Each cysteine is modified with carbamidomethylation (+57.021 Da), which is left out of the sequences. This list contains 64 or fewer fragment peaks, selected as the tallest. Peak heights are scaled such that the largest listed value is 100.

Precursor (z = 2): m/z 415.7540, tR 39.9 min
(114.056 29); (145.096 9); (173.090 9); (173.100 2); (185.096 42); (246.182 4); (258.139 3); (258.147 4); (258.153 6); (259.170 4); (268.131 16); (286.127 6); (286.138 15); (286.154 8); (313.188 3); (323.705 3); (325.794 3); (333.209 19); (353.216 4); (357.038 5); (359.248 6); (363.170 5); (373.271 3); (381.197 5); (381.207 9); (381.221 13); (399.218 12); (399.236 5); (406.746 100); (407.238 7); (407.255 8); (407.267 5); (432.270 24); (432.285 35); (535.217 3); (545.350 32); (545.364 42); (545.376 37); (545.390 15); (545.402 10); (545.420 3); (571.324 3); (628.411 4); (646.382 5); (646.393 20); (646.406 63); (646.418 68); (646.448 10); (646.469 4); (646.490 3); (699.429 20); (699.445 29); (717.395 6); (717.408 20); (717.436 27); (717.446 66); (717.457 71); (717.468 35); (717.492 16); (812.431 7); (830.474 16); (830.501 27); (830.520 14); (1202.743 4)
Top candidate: [Acetyl]-AATIVSVK (99%)
Mods: acetylation on the N-terminus; Theoretical neutral mass: 829.4909 Da; Precursor mass error: +3.0 ppm; Bond coverage: 6 of 7; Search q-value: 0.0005; Order not fixed by the main ion series: V7-K8
Peaks accounted for: b1+ 114.06 | internal AT-CO 145.10 | internal AT 173.09 | y2+ 246.18 | a3+ 258.15 | b3-H2O+ 268.13 | b3+ 286.14 | y6++ 323.71 | y3+ 333.21 | b4-H2O+ 381.21 | b4+ 399.22 | precursor-H2O++ 406.75 | precursor-NH3++ 407.24 | y4+ 432.29 | y5+ 545.36 | y6-H2O+ 628.41 | y6+ 646.42 | y7-H2O+ 699.45 | y7+ 717.45

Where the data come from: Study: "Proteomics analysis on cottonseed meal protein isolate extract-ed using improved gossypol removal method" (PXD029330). Derived from Gossypium hirsutum. Conditions of this sample: material: cottonseed meal protein isolate; treatment: gossypol removal (phosphoric acid in ethanol). Cleavage enzyme: trypsin. The data come from TripleTOF 6600.